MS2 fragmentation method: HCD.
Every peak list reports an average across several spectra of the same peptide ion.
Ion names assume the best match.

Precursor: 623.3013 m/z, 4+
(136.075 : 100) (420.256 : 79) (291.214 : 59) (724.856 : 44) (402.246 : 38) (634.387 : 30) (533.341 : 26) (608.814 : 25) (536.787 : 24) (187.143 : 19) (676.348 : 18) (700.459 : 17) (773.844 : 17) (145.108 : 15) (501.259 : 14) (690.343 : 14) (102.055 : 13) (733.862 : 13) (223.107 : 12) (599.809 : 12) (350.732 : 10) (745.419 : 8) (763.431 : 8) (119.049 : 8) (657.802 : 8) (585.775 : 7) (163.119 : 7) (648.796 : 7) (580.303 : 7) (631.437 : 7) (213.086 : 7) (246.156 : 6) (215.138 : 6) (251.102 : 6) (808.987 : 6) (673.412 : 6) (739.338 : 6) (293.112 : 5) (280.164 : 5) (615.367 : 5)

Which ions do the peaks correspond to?
immonium Y 136.075 | y2 420.256 | y1 291.214 | y2-H2O 402.246 | y4 634.387 | y3 533.341 | b9-H3PO4 2+ 608.814 | b7-H3PO4 2+ 536.787 | internal-TI-CO 187.143 | b4-H3PO4 700.459 | b11-H2O 2+ 773.844 | whole tag 145.108 | b10-H3PO4 2+ 690.343 | immonium E 102.055 | b11-H3PO4 2+ 733.862 | internal-YS-CO 223.107 | b4-H3PO4 2+ 350.732 | y5-H2O 745.419 | y5 763.431 | b9 2+ 657.802 | b7 2+ 585.775 | b9-H2O 2+ 648.796 | b8-H3PO4 2+ 580.303 | b3 631.437 | b1 246.156 | internal-TI 215.138 | internal-YS 251.102 | b10 2+ 739.338 | internal-YE 293.112

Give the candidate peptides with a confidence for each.
  (+144.10)-TIK(+144.10)S(+79.97)PC(+57.02)DSGYSYETIEK(+144.10) - 99%